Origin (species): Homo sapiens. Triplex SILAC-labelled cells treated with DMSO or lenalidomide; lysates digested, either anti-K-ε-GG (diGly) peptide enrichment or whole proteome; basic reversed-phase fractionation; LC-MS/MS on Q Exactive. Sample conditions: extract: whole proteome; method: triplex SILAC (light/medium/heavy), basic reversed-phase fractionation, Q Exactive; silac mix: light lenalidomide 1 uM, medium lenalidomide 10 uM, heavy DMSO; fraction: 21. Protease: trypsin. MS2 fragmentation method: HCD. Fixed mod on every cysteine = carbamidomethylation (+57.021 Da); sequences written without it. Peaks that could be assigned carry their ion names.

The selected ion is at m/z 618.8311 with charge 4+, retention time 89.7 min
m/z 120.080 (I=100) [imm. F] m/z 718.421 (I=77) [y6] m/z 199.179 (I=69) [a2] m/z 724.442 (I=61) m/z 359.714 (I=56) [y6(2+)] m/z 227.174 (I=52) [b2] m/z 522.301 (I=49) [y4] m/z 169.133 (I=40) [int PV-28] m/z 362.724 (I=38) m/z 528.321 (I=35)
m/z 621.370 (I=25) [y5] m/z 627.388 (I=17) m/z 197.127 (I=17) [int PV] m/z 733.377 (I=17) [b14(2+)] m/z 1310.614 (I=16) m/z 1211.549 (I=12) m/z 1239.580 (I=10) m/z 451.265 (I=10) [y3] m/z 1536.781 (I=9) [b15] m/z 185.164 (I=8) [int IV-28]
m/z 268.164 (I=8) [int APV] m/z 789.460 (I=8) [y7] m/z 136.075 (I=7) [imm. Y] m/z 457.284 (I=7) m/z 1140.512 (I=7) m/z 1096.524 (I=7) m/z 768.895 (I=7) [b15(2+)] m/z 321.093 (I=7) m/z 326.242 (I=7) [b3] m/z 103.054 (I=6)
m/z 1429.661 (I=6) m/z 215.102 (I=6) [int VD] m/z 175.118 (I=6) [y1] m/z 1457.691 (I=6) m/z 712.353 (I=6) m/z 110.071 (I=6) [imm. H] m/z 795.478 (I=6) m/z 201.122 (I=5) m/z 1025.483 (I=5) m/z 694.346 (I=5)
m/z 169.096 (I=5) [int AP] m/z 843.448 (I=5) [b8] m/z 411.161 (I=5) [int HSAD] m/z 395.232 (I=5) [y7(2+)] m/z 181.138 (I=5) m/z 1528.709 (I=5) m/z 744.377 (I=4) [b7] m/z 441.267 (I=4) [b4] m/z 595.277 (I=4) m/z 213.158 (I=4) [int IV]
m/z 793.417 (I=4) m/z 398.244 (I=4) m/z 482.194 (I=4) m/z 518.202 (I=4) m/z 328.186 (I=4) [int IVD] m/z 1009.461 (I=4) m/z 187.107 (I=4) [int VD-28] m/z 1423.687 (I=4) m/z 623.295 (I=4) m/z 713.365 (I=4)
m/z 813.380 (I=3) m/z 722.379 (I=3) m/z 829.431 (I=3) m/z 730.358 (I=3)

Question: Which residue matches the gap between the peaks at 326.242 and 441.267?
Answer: Gap of 115.025 observed, consistent with residue mass 115.027 for aspartate (D).

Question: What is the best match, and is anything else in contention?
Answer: {"IIVDSSEVVIHSADAFAPVAYLR": "99%"}

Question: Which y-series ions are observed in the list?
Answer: y1, y3, y4, y5, y6 and y7.

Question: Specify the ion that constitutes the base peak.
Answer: The m/z 120.080 peak is imm. F, meaning the immonium ion of phenylalanine.